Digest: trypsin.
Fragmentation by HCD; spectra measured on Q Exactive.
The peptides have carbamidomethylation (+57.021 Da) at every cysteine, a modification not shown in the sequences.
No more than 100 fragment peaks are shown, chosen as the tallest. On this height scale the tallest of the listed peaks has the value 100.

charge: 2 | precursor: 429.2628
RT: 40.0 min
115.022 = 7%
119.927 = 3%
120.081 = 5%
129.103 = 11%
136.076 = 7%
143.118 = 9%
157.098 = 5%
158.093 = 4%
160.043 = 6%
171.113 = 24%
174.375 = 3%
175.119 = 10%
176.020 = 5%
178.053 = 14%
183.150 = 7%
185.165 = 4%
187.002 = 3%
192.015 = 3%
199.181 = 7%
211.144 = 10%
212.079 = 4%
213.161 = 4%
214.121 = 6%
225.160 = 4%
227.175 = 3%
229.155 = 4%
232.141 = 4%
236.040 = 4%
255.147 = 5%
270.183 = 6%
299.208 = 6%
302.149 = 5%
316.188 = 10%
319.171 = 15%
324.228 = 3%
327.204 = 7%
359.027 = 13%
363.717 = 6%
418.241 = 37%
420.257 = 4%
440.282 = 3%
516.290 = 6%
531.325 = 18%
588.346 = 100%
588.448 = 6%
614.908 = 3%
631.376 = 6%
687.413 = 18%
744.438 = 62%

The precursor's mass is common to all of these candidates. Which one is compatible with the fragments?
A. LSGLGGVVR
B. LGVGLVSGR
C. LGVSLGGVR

The answer is B, LGVGLVSGR.

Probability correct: 0.99
Peak assignments:
175.12  y1 +R
232.14  y2 +G
319.17  y3 +S
418.24  y4 +V
531.33  y5 +L
588.35  y6 +G
687.41  y7 +V
744.44  y8 +G
171.11  b2 +LG
270.18  b3 +V
327.20  b4 +G
440.28  b5 +L
158.09  y1-NH3
302.15  y3-NH3
363.72  y8-H2O²⁺
143.12  a2
299.21  a4
420.26  precursor-H2O²⁺
129.10  int. GV-CO
157.10  int. GV
185.17  int. LV-CO
213.16  int. LV
214.12  int. GVG